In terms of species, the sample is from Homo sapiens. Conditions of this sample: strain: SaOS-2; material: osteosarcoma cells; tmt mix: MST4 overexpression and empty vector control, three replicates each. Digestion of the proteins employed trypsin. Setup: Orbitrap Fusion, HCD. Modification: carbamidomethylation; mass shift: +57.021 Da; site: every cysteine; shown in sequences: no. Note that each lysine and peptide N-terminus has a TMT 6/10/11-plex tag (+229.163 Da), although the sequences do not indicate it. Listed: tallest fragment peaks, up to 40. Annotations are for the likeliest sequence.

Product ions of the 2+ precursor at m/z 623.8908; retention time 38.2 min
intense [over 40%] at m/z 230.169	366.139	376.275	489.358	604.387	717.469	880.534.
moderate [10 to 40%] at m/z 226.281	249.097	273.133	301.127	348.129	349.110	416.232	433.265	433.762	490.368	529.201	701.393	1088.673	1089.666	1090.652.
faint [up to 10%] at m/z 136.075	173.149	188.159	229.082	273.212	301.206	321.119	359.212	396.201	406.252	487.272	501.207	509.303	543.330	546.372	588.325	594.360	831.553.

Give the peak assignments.
y1 376.275, y3 546.372, y6 831.553, b1 301.206, b2 416.232, b3 487.272, b4 588.325, b5 701.393, a1 273.212, whole tag 230.169

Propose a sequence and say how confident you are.
ADATLIGK
Confidence in the match: 98%
Not ruled out: none in contention

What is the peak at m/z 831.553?
m/z 831.553: y6, the last 6 residues (ATLIGK), charge 1+.